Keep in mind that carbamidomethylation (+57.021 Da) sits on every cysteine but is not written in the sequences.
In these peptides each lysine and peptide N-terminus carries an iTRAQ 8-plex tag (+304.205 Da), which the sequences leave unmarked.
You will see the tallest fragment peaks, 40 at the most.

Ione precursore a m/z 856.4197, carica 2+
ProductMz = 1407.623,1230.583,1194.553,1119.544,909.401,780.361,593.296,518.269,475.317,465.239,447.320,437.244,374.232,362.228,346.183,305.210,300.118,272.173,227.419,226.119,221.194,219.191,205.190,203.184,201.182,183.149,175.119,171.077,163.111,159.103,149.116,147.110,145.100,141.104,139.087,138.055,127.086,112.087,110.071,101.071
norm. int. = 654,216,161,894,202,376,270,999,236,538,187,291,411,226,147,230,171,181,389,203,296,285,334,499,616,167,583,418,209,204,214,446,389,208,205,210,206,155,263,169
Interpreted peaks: 175.119 is y1 +R, 346.183 is y3 +GN, 518.269 is y5 +AT, 780.361 is y7 +FD, 909.401 is y8 +E, 1119.544 is y10 +PI, 465.239 is b1 +C, 593.296 is b2 +Q, 1194.553 is b7, 1230.583 is y11-NH3, 437.244 is a1, 101.071 is Q immonium, 112.087 is R-NH3 immonium, 305.210 is cleaved tag
Proposed peptide: CQPIEFDATGNR
Confidence in the match: 99%
Modifications: only the fixed ones | Calculated monoisotopic mass: 1710.8302 Da | Precursor mass error: -3.1 ppm | Backbone bonds with an ion: 7 of 11 | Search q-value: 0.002 | Neutral mass: 1710.825 Da

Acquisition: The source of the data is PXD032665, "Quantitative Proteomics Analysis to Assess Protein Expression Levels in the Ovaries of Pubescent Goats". The origin of the sample is Capra hircus. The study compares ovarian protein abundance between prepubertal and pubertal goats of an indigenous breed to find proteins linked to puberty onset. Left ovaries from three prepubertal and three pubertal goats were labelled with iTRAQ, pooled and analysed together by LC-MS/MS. The sample: strain: Anhui white goat; material: ovary; itraq mix: prepubertal and pubertal ovaries. The enzyme used for digestion was trypsin. Instrument | Q Exactive HF.